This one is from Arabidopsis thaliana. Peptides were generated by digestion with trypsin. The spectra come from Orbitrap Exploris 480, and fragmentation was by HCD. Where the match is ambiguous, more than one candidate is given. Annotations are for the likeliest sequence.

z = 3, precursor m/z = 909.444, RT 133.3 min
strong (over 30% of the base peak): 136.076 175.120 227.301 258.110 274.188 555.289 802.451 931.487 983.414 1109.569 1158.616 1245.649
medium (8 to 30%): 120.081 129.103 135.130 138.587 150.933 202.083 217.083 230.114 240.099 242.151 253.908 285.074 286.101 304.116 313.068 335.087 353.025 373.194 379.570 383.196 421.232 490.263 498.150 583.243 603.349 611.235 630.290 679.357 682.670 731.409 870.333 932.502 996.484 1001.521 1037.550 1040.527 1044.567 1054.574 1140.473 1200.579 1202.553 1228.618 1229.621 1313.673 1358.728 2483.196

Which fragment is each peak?
y1+ at 175.120 | y2+ at 274.188 | y4+ at 490.263 | y5+ at 603.349 | y6+ at 731.409 | y7+ at 802.451 | y8+ at 931.487 | y9+ at 1044.567 | y10+ at 1158.616 | y11+ at 1245.649 | y12+ at 1358.728 | b2+ at 313.068 | b4+ at 498.150 | b5+ at 611.235 | b7+ at 870.333 | b8+ at 983.414 | y11-NH3+ at 1228.618 | a2+ at 285.074 | a5+ at 583.243 | internal-SN at 202.083 | internal-TD at 217.083 | internal-QE-CO at 230.114 | internal-QE-H2O at 240.099 | internal-QL at 242.151 | internal-QE at 258.110 | internal-C[Methylthio]GQ at 335.087 | internal-LQM at 373.194 | imm. Y at 136.076 | y11-NH3+ M+1 at 1229.621

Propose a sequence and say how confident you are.
YC[Methylthio]GQLQMIQEQISNLEAQITDVR
P(correct): 0.90